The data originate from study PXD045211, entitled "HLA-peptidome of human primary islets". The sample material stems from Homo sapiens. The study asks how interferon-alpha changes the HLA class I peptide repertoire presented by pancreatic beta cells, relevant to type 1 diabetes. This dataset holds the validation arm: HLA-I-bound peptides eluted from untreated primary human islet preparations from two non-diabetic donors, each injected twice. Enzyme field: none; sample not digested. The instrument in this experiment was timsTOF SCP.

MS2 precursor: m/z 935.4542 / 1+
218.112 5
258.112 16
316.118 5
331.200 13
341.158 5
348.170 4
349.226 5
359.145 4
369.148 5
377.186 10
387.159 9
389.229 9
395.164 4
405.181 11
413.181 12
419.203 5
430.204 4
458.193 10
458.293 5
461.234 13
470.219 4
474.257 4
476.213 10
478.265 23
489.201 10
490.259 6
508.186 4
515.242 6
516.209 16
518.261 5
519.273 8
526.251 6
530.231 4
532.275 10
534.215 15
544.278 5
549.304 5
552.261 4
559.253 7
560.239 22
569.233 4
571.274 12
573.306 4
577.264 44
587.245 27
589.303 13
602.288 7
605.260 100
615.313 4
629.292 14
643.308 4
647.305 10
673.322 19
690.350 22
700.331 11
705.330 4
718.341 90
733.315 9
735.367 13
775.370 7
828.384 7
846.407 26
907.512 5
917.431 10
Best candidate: AEGEAFIQA (prob. 0.99)
Chemical formula: C41H62N10O15
Matched intensity: 60%
Backbone bonds with an ion: 7 of 8
From protein: Periplakin (PPL, O60437)
Position in protein: 568-576
Protein's organism: Homo sapiens
Order not shown by the fragments: A1-E2
Assignments:
- 218.112: y2+
- 258.112: b3+
- 316.118: int EGE
- 331.200: y3+
- 369.148: b4-H2O+
- 387.159: b4+
- 405.181: int GEAF
- 458.193: b5+
- 461.234: y4-NH3+
- 478.265: y4+
- 532.275: y5-NH3+
- 549.304: y5+
- 577.264: a6+
- 587.245: b6-H2O+
- 605.260: b6+
- 690.350: a7+
- 700.331: b7-H2O+
- 718.341: b7+
- 735.367: y7+
- 828.384: b8-H2O+
- 846.407: b8+
- 917.431: precursor-H2O+